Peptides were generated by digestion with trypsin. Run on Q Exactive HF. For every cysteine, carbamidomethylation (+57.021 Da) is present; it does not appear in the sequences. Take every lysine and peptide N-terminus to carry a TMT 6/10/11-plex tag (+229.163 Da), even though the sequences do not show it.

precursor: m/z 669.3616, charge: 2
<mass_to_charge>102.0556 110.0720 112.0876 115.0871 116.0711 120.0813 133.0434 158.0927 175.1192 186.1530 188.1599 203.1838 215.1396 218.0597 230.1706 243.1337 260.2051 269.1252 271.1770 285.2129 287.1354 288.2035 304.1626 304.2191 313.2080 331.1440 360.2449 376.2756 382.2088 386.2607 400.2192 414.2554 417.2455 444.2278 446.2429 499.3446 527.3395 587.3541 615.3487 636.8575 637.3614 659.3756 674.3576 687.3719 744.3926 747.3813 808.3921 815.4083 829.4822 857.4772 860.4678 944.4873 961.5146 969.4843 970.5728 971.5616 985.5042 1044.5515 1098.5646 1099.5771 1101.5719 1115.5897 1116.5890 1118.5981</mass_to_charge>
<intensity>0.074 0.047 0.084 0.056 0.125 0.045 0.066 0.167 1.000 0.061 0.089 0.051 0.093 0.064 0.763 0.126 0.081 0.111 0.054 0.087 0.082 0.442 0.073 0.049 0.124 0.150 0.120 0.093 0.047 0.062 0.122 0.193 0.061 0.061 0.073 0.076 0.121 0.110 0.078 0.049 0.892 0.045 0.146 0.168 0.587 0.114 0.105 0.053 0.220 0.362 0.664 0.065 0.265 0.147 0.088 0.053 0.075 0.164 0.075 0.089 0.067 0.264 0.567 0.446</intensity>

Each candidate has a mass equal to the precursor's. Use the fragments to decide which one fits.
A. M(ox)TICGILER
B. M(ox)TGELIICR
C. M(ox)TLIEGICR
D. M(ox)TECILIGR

M(ox)TICGILER, option A. How many b and y ions does each candidate match? 8 for A, 3 for B, 4 for C and 3 for D.

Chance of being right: 0.99
Peak assignments: [(102.0556, "immonium E"), (112.0876, "immonium R-NH3"), (133.0434, "immonium C(cam)"), (158.0927, "y1-NH3"), (175.1192, "y1"), (230.1706, "whole tag"), (287.1354, "y2-NH3"), (304.1626, "y2"), (331.1440, "int. ICG"), (400.2192, "y3-NH3"), (414.2554, "b2-CH4SO"), (417.2455, "y3"), (444.2278, "int. ICGI"), (527.3395, "b3-CH4SO"), (587.3541, "y5"), (637.3614, "precursor-CH4SO++"), (687.3719, "b4-CH4SO"), (744.3926, "b5-CH4SO"), (747.3813, "y6"), (808.3921, "b5"), (857.4772, "b6-CH4SO"), (860.4678, "y7"), (944.4873, "y8-NH3"), (961.5146, "y8")]